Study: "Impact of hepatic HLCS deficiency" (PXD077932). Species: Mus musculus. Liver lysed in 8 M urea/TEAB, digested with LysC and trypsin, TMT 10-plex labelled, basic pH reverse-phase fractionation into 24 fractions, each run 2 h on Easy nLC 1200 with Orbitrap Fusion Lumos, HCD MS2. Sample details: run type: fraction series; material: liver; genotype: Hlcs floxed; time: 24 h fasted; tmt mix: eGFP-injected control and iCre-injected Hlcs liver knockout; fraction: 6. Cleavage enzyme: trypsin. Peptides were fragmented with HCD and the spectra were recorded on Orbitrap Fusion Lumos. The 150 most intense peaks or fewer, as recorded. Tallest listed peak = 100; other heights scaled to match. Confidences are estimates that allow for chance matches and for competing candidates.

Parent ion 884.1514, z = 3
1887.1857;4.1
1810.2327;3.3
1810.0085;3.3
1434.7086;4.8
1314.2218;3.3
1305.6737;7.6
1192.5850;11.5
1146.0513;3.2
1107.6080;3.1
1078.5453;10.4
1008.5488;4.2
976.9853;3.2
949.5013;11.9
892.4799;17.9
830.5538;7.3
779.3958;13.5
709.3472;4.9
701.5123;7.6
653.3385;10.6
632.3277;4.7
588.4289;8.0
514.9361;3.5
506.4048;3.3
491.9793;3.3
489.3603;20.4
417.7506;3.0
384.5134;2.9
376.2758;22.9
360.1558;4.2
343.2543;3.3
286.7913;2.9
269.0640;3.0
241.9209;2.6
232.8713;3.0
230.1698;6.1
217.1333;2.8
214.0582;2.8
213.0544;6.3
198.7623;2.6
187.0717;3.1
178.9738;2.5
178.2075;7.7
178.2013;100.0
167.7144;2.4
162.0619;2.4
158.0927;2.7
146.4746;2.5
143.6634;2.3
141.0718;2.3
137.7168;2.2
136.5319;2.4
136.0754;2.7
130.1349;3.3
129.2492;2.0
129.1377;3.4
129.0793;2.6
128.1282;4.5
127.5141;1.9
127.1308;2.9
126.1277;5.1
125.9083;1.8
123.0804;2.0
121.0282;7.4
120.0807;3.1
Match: (tmt)-IC(cam)EFLGENLESGELELVLK(tmt)
Confidence: high
Alternatives: none found
PTMs: a TMT 6/10/11-plex tag on the N-terminus, carbamidomethylation on C2 and a TMT 6/10/11-plex tag on K19 | Molecular formula: C113[13C]8H198N24[15N]2O37S | Theoretical neutral mass: 2649.4341 Da | Intensity explained: 43% | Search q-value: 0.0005 | Observed mass: 2649.432 Da | Order taken from the database: C2-E3, S11-L14
Annotation:
mz,ion
120.0807,immonium F
126.1277,tag reporter
127.1308,tag reporter
128.1282,tag reporter
129.1377,tag reporter
130.1349,tag reporter
230.1698,intact tag
343.2543,b1
376.2758,y1
489.3603,y2
588.4289,y3
632.3277,b3
701.5123,y4
779.3958,b4
830.5538,y5
892.4799,b5
949.5013,b6
1078.5453,b7
1192.5850,b8
1305.6737,b9
1434.7086,b10